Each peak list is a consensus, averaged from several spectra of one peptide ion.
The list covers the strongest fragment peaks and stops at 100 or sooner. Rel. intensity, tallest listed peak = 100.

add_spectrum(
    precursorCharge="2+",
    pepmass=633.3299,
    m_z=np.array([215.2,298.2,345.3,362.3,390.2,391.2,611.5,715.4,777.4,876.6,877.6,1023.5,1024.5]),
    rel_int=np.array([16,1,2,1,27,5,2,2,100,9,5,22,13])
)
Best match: LEFVPDGGLYR
Chance of being right: 90%
Elemental formula: C59H88N14O17
Backbone bonds with an ion: 3 of 10
From protein: ABC transporter ATP-binding protein ModF (modF, P31060)
Position in protein: 473-483
Organism: Escherichia coli
Order taken from the database: L1-E2, P5-R11
Annotated peaks:
215.2 a2
362.3 a3
390.2 b3
391.2 b3 iso1
777.4 y7
876.6 y8
877.6 y8 iso1
1023.5 y9
1024.5 y9 iso1

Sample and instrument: Sample organism: Escherichia coli. Frag. method: HCD. Fragment tolerance: 0.5 m/z.